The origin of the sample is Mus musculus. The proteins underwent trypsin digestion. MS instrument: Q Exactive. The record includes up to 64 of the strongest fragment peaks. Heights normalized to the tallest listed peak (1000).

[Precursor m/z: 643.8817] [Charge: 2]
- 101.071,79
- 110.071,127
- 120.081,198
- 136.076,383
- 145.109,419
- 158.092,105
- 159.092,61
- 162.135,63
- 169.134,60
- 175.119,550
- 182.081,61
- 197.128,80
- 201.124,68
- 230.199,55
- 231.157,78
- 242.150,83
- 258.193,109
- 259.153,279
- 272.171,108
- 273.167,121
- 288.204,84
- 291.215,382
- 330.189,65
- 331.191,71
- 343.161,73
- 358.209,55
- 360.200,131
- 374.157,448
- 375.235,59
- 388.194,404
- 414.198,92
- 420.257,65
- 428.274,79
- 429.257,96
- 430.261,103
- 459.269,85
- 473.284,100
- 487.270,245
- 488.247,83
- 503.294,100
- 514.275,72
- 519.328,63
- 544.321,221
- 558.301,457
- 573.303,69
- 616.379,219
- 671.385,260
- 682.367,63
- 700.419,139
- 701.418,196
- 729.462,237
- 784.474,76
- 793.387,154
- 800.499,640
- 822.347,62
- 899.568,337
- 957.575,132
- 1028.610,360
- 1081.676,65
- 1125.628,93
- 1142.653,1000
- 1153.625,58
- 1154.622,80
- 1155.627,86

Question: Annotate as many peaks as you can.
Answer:
- 101.07: Q immonium
- 145.11: whole tag
- 158.09: y1-NH3
- 175.12: y1
- 201.12: internal-SL
- 231.16: a1
- 242.15: internal-LQ
- 259.15: b1
- 288.20: y2
- 358.21: y3-NH3
- 360.20: a2
- 375.24: y3
- 388.19: b2
- 459.27: a3
- 503.29: y4
- 558.30: b4
- 616.38: y5
- 671.39: b5
- 729.46: y6
- 784.47: b6
- 800.50: y7
- 899.57: y8
- 1028.61: y9

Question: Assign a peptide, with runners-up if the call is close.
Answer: (itraq4)-NEVAILQSLR
Confidence in the match: 99%
Other candidates: none